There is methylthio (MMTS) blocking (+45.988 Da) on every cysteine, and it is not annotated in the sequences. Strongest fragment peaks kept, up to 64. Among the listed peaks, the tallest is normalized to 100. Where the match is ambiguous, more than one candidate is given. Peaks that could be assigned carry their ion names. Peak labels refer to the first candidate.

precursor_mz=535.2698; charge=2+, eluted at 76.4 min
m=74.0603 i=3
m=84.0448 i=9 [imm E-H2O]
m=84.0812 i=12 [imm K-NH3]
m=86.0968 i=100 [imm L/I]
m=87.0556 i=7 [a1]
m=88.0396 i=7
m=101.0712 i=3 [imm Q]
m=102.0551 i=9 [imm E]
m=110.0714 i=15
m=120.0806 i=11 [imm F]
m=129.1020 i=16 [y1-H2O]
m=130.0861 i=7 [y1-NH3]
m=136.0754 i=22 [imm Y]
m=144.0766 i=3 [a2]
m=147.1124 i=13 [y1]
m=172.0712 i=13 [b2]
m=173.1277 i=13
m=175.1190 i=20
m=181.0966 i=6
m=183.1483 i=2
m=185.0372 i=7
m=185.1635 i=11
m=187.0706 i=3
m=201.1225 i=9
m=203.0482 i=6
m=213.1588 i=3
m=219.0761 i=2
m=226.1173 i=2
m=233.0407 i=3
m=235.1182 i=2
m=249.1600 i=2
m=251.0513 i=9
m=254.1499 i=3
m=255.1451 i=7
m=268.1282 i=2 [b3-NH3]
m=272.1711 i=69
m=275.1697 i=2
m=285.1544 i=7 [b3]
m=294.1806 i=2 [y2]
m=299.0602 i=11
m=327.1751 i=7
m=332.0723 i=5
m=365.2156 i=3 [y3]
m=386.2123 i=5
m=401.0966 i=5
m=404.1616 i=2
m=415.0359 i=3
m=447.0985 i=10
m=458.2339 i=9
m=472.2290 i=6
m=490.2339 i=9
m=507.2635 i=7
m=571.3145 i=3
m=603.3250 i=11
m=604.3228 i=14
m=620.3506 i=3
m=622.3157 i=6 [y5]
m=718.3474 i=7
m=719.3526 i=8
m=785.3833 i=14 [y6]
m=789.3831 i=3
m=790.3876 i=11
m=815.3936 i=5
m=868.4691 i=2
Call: NGLYQEAFK 0.99
PTMs: none | Monoisotopic mass: 1068.5240 Da | Precursor error: +1.0 ppm | Intensity explained: 42% | Bond coverage: 6 of 8 | Protein match: Signal recognition particle subunit SRP72 (SRP72, P38688) | Organism: Saccharomyces cerevisiae | Observed mass: 1068.525 Da | Stretches of unproven order: N1-G2, Q5-E6

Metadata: In terms of species, the sample is from Saccharomyces cerevisiae. Conditions of this sample: material: whole cell lysate, affinity pulldown eluate; medium: YPD; time: mid-exponential phase. Protease for the digest: trypsin. The spectra were recorded on Q Exactive.